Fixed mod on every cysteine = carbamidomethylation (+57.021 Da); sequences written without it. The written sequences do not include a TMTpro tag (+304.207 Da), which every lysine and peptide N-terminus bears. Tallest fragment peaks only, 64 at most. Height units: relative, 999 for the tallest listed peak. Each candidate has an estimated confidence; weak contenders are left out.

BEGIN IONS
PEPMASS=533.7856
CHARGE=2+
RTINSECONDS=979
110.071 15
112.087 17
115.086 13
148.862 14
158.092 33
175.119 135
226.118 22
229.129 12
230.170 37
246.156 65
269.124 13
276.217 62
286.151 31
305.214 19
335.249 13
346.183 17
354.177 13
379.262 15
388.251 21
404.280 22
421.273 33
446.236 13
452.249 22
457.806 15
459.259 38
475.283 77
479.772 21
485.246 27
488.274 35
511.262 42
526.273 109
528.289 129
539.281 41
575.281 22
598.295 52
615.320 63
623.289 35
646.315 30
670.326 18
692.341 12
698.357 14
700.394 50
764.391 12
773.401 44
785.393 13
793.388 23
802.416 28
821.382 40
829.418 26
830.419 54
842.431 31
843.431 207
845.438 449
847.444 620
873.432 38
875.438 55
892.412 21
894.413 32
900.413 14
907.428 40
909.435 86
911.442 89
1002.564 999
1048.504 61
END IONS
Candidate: M(ox)SQPAGR - fairly confident
Calculated mass: 1065.5562 Da
Precursor error: +0.4 ppm
Matched intensity: 16%
Bond coverage: 4 of 6
Ions assigned: 175.12 [y1], 528.29 [y5], 615.32 [y6], 452.25 [b1], 539.28 [b2], 764.39 [b4], 158.09 [y1-NH3], 286.15 [y3-NH3], 511.26 [y5-NH3], 598.30 [y6-NH3], 475.28 [b2-CH4SO], 700.39 [b4-CH4SO], 112.09 [imm. R-NH3], 305.21 [whole tag]

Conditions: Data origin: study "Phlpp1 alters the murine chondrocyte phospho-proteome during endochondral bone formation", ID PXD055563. The sample derives from Mus musculus. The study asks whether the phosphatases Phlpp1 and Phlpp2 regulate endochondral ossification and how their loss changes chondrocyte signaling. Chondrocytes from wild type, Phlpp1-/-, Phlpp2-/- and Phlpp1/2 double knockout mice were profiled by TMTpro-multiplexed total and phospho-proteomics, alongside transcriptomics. Sample details: material: chondrocytes; extract: total protein (unenriched); fraction: 05. The digest was prepared with trypsin. Instrument of acquisition: Orbitrap Fusion Lumos.